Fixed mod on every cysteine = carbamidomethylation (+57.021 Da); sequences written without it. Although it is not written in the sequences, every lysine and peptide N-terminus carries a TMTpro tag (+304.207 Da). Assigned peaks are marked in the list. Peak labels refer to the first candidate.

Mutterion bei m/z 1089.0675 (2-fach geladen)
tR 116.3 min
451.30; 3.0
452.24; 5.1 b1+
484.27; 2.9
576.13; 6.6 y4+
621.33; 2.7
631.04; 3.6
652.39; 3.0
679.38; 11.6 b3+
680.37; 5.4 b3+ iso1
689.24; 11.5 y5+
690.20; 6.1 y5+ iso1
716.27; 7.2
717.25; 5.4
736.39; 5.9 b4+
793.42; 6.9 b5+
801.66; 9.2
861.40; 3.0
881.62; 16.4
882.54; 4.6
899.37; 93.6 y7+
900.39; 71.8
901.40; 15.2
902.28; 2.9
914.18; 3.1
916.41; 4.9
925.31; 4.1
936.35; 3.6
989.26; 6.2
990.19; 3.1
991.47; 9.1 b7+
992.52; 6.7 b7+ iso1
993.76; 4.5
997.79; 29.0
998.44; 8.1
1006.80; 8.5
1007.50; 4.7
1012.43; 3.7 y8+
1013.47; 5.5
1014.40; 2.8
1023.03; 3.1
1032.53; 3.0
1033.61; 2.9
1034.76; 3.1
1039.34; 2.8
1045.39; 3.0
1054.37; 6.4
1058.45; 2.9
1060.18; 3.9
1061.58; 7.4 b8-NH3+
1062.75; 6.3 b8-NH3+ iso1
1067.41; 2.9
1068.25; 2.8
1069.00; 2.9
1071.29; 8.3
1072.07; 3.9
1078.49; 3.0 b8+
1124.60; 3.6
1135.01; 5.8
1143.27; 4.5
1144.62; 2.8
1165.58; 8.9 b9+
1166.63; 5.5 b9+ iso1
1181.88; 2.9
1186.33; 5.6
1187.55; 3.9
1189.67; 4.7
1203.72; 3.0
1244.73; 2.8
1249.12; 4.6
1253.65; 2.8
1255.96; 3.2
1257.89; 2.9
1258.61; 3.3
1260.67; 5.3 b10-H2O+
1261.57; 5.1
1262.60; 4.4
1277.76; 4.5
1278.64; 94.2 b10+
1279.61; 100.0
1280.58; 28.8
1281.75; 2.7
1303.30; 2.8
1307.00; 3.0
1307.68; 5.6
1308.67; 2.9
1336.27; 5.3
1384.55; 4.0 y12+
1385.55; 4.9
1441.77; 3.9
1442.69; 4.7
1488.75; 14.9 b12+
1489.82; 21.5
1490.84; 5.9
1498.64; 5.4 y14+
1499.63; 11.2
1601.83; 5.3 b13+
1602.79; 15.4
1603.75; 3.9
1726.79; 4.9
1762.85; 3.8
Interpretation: FNIGGPTSSIPILCSYF
Estimated confidence: 0.99
Modified residues: only the fixed ones; Chemical formula: C95[13C]7H154N20[15N]2O28S; Theoretical neutral mass: 2176.1199 Da; Precursor error: +0.2 ppm; Species: Homo sapiens; Observed mass: 2176.120 Da; Specificity: one end was not made by the enzyme; Residues the ladder does not order: N2-I3, P6-T7, P11-I12, C14-F17

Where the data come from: The biological material was derived from Homo sapiens. Peptides were generated by digestion with trypsin. Acquisition: CID on Orbitrap Eclipse. Fragment tolerance: 0.5 m/z.